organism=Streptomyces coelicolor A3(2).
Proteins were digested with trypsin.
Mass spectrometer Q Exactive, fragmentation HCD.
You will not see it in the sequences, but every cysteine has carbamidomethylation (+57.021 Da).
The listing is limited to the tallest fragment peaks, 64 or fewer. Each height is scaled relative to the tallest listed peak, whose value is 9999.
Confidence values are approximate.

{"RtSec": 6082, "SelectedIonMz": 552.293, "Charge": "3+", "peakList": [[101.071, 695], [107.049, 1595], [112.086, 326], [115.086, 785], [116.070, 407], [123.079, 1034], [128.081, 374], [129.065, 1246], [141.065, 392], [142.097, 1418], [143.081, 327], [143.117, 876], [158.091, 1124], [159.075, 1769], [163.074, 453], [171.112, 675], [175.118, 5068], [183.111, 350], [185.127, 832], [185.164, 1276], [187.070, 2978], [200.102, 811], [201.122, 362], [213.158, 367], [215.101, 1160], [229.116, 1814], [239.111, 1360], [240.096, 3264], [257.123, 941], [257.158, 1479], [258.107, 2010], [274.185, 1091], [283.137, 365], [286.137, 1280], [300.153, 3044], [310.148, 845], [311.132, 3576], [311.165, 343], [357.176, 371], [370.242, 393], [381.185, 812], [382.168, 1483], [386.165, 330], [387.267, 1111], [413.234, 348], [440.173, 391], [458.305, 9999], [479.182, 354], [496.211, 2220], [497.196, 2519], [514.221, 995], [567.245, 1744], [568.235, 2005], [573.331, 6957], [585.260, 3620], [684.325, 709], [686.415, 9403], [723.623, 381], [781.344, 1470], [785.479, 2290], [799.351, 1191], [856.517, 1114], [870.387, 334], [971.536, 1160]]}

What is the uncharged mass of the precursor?
1653.857 Da, i.e. (m/z − 1.00728) × 3.

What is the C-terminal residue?
Arginine [R].

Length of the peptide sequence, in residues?
Peptide length = 16 residues.

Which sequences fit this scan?
QQAADAVDAVLDALVR
Chance of being right: 99%

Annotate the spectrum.
a1	101.071
imm(R-NH3)	112.086
int. AA-CO	115.086
int. AA	143.081
int. AV-CO	143.117
y1-NH3	158.091
int. AD-CO	159.075
int. AV	171.112
y1	175.118
int. AL	185.127
int. VL-CO	185.164
int. AD	187.070
int. QA	200.102
int. LD-CO	201.122
int. VL	213.158
int. VD	215.101
int. LD	229.116
b2-H2O	239.111
b2-NH3	240.096
b2	257.123
y2-NH3	257.158
int. AAD	258.107
y2	274.185
int. DAV	286.137
int. LDA	300.153
b3-H2O	310.148
b3-NH3	311.132
int. ADAV	357.176
y3-NH3	370.242
b4-H2O	381.185
b4-NH3	382.168
int. QAAD	386.165
y3	387.267
int. LDAL	413.234
y4	458.305
b5-H2O	496.211
b5-NH3	497.196
b5	514.221
b6-H2O	567.245
b6-NH3	568.235
y5	573.331
b6	585.260
b7	684.325
y6	686.415
b8-H2O	781.344
y7	785.479
b8	799.351
y8	856.517
b9	870.387
y9	971.536

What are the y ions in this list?
y1, y2, y3, y4, y5, y6, y7, y8 and y9.

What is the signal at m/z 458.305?
m/z 458.305 is y4: the last 4 residues (ALVR), charge 1+.